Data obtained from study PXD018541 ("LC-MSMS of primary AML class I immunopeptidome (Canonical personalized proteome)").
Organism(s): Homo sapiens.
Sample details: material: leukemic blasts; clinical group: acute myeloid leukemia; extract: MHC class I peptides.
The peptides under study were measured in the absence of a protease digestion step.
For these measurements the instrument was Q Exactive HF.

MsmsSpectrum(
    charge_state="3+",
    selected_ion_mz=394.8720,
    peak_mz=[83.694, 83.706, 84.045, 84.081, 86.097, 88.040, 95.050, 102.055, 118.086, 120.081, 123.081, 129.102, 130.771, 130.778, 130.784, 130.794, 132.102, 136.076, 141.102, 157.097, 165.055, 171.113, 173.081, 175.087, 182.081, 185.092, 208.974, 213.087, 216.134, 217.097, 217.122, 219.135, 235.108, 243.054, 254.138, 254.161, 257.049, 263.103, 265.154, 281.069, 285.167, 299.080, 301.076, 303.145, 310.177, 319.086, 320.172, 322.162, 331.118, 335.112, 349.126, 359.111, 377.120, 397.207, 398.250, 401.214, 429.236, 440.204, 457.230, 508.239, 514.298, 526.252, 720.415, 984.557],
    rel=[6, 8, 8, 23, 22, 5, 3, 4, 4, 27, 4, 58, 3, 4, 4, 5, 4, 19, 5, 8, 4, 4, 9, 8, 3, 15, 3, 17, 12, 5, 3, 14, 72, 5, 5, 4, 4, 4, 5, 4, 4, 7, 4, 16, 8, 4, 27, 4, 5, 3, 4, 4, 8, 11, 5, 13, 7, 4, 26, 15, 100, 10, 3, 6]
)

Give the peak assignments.
514.298 y4 | 320.172 b2 | 457.230 b3 | 86.097 immonium L/I | 136.076 immonium Y | 303.145 b2-NH3 | 526.252 b8++ | 84.045 immonium E-H2O | 429.236 a3 | 88.040 immonium D | 440.204 b3-NH3 | 102.055 immonium E | 132.102 y1

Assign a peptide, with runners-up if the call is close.
YRHPDPREL, probability 0.99

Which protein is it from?
Protein CBFA2T3 (CBFA2T3, O75081), residues 357 to 365.

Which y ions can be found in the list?
y1 and y4.